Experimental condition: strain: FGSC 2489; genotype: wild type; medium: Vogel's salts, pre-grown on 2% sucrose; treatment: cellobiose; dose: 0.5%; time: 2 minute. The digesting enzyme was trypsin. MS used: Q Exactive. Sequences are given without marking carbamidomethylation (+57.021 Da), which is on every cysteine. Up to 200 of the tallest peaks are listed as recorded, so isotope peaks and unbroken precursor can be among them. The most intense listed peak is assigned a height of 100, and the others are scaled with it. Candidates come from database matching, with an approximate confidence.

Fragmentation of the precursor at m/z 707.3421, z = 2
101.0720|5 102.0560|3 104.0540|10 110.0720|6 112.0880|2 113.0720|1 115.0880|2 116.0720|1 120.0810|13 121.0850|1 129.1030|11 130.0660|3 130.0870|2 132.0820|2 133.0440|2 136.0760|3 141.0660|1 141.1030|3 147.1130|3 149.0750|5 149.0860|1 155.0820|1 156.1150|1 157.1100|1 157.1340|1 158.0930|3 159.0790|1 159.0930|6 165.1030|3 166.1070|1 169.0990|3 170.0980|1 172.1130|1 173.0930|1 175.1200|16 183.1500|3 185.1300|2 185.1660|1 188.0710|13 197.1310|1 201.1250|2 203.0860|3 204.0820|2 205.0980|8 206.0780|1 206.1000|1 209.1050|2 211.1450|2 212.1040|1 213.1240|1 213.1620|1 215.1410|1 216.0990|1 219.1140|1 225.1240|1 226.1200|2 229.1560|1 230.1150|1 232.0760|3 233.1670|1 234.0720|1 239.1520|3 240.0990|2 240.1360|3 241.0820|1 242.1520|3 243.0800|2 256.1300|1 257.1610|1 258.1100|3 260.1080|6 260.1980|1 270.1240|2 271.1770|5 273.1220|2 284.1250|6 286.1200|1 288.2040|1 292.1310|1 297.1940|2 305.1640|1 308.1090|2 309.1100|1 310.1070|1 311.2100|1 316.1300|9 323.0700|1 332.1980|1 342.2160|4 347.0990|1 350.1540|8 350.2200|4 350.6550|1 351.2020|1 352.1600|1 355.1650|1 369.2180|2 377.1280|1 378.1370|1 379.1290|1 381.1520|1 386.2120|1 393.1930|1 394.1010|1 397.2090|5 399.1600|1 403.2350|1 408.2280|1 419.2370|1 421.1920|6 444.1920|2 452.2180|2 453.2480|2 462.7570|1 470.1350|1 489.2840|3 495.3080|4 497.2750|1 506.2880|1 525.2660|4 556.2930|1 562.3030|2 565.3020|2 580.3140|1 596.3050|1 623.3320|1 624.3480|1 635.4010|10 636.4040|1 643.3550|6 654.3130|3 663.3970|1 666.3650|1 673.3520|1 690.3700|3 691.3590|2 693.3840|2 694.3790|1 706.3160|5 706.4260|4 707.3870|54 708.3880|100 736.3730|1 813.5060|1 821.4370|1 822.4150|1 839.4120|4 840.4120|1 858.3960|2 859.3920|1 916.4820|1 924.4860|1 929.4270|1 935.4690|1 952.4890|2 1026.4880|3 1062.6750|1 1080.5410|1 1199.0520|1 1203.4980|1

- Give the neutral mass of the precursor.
  Neutral mass: 1412.670 Da; formula: (m/z − 1.00728) × 2.

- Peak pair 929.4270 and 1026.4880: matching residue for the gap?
  Peak-to-peak difference 97.0610; matches proline (P), residue mass 97.0528.

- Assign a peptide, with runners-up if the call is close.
  MQKPAPGEIQEW (99%)

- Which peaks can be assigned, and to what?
  * 205.0980 = y1
* 858.3960 = y7
* 929.4270 = y8
* 1026.4880 = y9
* 260.1080 = b2
* 556.2930 = b5
* 839.4120 = b8
* 952.4890 = b9
* 1080.5410 = b10
* 316.1300 = y2-H2O
* 444.1920 = y3-H2O
* 243.0800 = b2-NH3
* 935.4690 = b9-NH3
* 596.3050 = b11-H2O++
* 101.0720 = Q immonium
* 102.0560 = E immonium
* 104.0540 = M immonium
* 159.0930 = W immonium
* 206.1000 = y1 M+1
* 840.4120 = b8 M+1
* 859.3920 = y7 M+1

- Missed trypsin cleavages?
  No missed sites.

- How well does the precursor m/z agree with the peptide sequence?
  By calculation the m/z is 707.3452, which means an error of -4.4 ppm.

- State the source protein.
  D-lactate dehydrogenase (cytochrome) (NCU00904, Q7SCV2), residues 584 to 595.

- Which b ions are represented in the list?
  b2, b5, b8, b9 and b10.